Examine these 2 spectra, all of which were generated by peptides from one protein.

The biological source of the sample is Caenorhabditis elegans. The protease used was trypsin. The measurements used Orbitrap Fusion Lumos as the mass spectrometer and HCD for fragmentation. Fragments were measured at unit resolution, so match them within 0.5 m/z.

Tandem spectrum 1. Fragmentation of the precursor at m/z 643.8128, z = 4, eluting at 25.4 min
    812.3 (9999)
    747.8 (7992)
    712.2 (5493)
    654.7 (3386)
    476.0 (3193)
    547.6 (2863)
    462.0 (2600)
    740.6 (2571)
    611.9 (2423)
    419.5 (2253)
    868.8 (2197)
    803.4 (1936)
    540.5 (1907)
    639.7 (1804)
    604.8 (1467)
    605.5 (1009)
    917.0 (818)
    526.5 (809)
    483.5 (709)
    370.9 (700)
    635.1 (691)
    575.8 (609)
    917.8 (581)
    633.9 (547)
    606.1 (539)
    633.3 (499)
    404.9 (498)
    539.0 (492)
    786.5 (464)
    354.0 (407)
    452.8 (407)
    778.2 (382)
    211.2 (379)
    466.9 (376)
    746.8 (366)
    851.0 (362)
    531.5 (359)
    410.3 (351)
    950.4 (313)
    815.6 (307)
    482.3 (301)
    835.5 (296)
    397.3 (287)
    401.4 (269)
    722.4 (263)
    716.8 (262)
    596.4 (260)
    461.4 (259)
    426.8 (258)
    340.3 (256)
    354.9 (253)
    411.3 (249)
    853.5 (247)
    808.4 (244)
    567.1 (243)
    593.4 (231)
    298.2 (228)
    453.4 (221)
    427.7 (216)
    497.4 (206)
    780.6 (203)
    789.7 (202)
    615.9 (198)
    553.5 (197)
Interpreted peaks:
  547.6 y8^2
  604.8 y9^2 +D
  712.2 y11^2 +DV
  747.8 y12^2 +A
  812.3 y13^2 +E
  868.8 y14^2 +L
  917.0 y15^2 +P
  611.9 y15^3
  354.0 b3 +(+42.01)-SSH
  482.3 b4 +K
  419.5 b7^2 +EEP
  950.4 b8 +L
  476.0 b8^2
  540.5 b9^2 +E
  575.8 b10^2 +A
  633.3 b11^2 +D
  654.7 y10^2 or y16^3
  740.6 b13^2 or y18^3
  639.7 precursor-18^4
ID: (+42.01)-SSHKEEPLEADVDQLTQYRER (firm, 99%)

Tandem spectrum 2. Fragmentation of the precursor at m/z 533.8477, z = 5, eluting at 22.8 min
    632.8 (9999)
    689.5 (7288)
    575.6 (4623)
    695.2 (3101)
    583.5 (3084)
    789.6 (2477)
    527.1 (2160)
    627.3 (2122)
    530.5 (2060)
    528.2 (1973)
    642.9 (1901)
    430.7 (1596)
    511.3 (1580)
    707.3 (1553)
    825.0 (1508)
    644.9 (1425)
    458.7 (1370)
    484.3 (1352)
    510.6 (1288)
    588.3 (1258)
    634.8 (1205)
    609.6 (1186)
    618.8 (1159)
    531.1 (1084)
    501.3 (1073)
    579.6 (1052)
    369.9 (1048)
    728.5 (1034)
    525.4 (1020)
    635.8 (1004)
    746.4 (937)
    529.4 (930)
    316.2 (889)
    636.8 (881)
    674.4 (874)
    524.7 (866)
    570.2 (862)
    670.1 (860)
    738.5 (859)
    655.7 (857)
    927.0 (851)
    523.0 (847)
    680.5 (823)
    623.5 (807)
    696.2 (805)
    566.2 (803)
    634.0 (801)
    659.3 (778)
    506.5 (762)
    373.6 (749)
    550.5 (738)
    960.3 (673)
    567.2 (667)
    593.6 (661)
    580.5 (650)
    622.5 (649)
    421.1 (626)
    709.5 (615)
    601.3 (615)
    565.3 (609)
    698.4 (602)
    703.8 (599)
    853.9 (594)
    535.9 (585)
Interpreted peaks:
  746.4 y6
  373.6 y6^2
  575.6 y9^2 +EC(+57.02)N
  632.8 y10^2 +D
  689.5 y11^2 +L
  789.6 y13^2 +SI
  927.0 y15^2 +FK
  695.2 y17^3 +TE
  484.3 b4
  583.5 b5 +V
  960.3 b8 +TEF
  588.3 b10^2 +KS
  644.9 b11^2 +I
  565.3 b5-18
  530.5 precursor-18^5
ID: C(+57.02)ADHVTEFKSILDEC(+57.02)NDRVNSR (firm, 99%)

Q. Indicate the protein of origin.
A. Cytochrome b-c1 complex subunit 6 (CELE_T27E9.2, O45864).

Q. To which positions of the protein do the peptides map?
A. SSHKEEPLEADVDQLTQYRER (2-22), CADHVTEFKSILDECNDRVNSR (23-44).

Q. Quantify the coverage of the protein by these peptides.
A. 43 of the 75 residues, or 57%.